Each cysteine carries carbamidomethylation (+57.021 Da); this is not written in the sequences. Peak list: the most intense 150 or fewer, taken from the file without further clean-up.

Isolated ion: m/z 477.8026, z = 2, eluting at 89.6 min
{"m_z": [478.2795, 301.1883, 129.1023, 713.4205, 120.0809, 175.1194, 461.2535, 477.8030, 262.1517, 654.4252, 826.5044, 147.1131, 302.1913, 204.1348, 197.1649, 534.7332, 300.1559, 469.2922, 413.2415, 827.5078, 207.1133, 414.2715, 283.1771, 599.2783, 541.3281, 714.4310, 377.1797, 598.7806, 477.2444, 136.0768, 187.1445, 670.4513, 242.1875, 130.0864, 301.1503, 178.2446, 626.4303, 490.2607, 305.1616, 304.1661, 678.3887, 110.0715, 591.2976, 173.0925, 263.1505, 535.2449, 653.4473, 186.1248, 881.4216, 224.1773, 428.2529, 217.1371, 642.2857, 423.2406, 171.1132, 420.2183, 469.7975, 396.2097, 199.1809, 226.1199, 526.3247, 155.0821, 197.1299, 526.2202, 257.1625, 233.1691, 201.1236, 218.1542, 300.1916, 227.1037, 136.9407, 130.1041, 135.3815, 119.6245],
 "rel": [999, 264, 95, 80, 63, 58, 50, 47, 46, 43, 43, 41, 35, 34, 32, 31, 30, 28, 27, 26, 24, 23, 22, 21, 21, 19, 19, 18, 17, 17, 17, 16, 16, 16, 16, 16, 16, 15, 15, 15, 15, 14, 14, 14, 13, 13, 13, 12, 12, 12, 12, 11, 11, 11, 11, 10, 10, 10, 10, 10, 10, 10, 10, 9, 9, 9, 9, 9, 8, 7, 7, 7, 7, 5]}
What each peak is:
- 129.1023: y(1)-H2O
- 130.0864: y(1)-NH3
- 130.1041: y(1)-H2O+i
- 147.1131: y(1)
- 186.1248: y(2)-H2O
- 204.1348: y(2)
- 224.1773: b(2)-H2O
- 242.1875: b(2)
- 283.1771: y(3)-H2O
- 300.1559: internal LAD
- 301.1883: y(3)
- 302.1913: y(3)+i
- 413.2415: internal LADL
- 414.2715: y(4)
- 428.2529: b(4)
- 469.2922: precursor-NH3²⁺
- 469.7975: precursor-NH3²⁺+i
- 477.8030: precursor²⁺
- 654.4252: b(6)
- 713.4205: y(7)
- 826.5044: y(8)
- 827.5078: y(8)+i
Candidate sequences:
- KLADLLPGK - 99%
PTMs: none
Molecular formula: C44H79N11O12
Calculated mass: 953.5910 Da
Mass error: -0.3 ppm
Bond coverage: 7 of 8
Measured neutral mass: 953.591 Da
Stretches of unproven order: A3-D4

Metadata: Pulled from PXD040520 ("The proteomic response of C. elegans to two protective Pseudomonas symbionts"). The sample material stems from Caenorhabditis elegans. Sample conditions: material: whole body; genotype: wild type; treatment: Pseudomonas lurida MYb11; time: 12 h post L4 (young adult); medium: peptone-free medium plates. Proteins were digested with trypsin. Instrument = Orbitrap Fusion Lumos; fragmentation = HCD.